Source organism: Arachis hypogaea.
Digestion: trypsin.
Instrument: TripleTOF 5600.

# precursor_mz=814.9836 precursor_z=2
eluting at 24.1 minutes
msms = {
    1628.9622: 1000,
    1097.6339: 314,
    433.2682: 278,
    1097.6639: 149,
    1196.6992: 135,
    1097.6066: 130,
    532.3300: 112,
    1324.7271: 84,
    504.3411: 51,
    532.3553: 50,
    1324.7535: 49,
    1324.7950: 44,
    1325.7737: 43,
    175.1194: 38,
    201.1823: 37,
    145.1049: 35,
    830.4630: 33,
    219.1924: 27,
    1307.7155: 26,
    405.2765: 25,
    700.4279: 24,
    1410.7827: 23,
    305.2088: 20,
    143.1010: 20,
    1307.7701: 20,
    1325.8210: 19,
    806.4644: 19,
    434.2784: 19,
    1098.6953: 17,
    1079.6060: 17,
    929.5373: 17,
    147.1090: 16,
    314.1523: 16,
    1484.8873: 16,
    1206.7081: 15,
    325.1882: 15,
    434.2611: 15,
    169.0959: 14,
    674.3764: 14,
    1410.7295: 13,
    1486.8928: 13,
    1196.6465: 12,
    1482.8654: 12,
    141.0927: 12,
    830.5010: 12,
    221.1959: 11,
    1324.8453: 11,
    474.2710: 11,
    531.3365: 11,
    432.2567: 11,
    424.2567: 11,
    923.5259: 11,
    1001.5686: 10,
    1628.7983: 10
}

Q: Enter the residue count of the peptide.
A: Its length is 13 residues.

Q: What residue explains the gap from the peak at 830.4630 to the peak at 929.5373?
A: A gap of 99.0743 fits valine (V), residue mass 99.0684.

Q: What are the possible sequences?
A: [iTRAQ8plex]-QVPAVGVSLGIER (99%)

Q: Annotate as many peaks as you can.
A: y_1 at 175.1194, internal-PAVG at 325.1882, a_1 at 405.2765, internal-PAVGV at 424.2567, b_1 at 433.2682, y_4 at 474.2710, a_2 at 504.3411, b_2 at 532.3300, y_6 at 674.3764, b_4 at 700.4279, p-NH3 2+ at 806.4644, y_8 at 830.4630, y_9 at 929.5373, y_11-H2O at 1079.6060, y_11 at 1097.6339, y_12 at 1196.6992, b_11 at 1325.8210, p at 1628.9622

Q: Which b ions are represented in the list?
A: b1, b2, b4 and b11.

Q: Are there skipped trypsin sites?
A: None.

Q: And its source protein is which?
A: Histidine--tRNA ligase, cytoplasmic (Ahy_A04g021479, A0A445DKF6), residues 750 to 762 (not unique: other genes encoding it, 1).

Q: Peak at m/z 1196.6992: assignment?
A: m/z 1196.6992 represents y_12, namely the last 12 residues (VPAVGVSLGIER), charge 1+.